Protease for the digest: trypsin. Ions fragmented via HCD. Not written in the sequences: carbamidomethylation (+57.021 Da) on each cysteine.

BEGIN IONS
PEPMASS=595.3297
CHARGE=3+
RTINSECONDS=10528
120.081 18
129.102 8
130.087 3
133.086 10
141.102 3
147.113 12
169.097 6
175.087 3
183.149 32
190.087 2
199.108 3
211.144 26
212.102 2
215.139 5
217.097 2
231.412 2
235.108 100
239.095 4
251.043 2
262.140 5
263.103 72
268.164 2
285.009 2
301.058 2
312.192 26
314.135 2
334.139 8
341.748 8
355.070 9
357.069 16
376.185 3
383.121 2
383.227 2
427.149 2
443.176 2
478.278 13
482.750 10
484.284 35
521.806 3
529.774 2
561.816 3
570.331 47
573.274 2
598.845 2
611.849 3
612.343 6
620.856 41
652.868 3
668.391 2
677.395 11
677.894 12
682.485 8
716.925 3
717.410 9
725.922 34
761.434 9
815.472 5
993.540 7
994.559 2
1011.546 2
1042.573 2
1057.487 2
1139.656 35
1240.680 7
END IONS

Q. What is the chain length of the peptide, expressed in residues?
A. The peptide is 16 residues long.

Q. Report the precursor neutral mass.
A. Computed: 1782.967 Da. Method: (m/z − 1.00728) × 3.

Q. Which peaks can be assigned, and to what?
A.
mz,ion
147.113,y1 +K
262.140,y2 +D
376.185,y3 +N
815.472,y7
521.806,y9²⁺ +NI
1139.656,y10 +P
570.331,y10²⁺
620.856,y11²⁺ +T
677.395,y12²⁺ +L
725.922,y13²⁺ +P
484.284,y13³⁺
761.434,y14²⁺ +A
263.103,b2 +DF
334.139,b3 +A
129.102,y1-H2O
130.087,y1-NH3
561.816,y10-NH3²⁺
611.849,y11-H2O²⁺
612.343,y11-NH3²⁺
668.391,y12-H2O²⁺
716.925,y13-H2O²⁺
717.410,y13-NH3²⁺
235.108,a2
141.102,int. AP-CO
169.097,int. AP
183.149,int. PL-CO
199.108,int. TP
211.144,int. PL
212.102,int. PN
215.139,int. LT
312.192,int. PLT
383.227,int. APLT
120.081,Imm-F
677.894,y12²⁺ isotope

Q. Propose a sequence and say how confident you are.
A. DFAPLTPNIVRALNDK, confident, 99%